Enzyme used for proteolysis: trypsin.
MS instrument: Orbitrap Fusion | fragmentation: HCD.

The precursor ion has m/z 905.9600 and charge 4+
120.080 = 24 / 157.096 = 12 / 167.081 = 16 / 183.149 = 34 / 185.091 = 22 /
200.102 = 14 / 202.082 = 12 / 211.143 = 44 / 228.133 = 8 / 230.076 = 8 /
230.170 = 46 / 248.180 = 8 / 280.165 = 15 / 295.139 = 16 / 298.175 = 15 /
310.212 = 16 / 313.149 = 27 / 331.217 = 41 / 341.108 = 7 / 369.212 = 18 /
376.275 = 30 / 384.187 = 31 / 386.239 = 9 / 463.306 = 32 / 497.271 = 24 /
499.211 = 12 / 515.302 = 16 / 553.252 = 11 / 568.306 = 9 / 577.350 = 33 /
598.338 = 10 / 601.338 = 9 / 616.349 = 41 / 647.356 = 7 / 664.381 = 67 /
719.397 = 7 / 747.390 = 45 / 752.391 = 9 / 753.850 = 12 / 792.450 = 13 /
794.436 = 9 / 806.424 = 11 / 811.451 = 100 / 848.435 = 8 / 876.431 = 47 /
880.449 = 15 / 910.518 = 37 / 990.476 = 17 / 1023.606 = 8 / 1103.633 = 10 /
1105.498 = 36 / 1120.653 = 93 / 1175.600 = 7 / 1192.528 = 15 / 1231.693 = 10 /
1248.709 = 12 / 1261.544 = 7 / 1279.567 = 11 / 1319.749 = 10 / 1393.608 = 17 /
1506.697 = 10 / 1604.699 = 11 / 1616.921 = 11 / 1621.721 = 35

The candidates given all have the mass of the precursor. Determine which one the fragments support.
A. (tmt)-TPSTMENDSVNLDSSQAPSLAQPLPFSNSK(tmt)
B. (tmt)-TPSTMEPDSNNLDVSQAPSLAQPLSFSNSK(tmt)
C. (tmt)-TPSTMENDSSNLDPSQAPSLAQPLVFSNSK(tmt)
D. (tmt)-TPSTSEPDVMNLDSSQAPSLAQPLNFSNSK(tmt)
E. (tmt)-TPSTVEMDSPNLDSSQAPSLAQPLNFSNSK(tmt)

Answer: C ((tmt)-TPSTMENDSSNLDPSQAPSLAQPLVFSNSK(tmt)). Matched b and y ions by option: 13 for A, 10 for B, 23 for C, 8 for D and 8 for E.

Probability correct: 99%
Ions assigned: 120.08 = imm F; 157.10 = internal PS-CO; 167.08 = internal PS-H2O; 183.15 = internal PL-CO; 185.09 = internal PS; 200.10 = internal QA; 202.08 = internal SN; 211.14 = internal PL; 228.13 = internal NL; 230.08 = internal ND; 230.17 = intact tag; 280.17 = internal PSL-H2O; 295.14 = internal PSQ-H2O; 298.18 = internal PSL; 310.21 = internal PLV; 313.15 = internal PSQ; 331.22 = b1; 369.21 = internal APSL; 376.28 = y1; 384.19 = internal PSQA; 463.31 = y2; 497.27 = internal PSLAQ; 515.30 = b3; 577.35 = y3; 598.34 = b4-H2O; 616.35 = b4; 647.36 = y4-NH3; 664.38 = y4; 719.40 = a5; 747.39 = b5; 811.45 = y5; 848.44 = a6; 876.43 = b6; 910.52 = y6; 990.48 = b7; 1023.61 = y7; 1103.63 = y8-NH3; 1105.50 = b8; 1120.65 = y8; 1192.53 = b9; 1231.69 = y9-NH3; 1248.71 = y9; 1261.54 = b10-H2O; 1279.57 = b10; 1319.75 = y10; 1393.61 = b11; 1506.70 = b12; 1604.70 = b13-NH3; 1616.92 = y13; 1621.72 = b13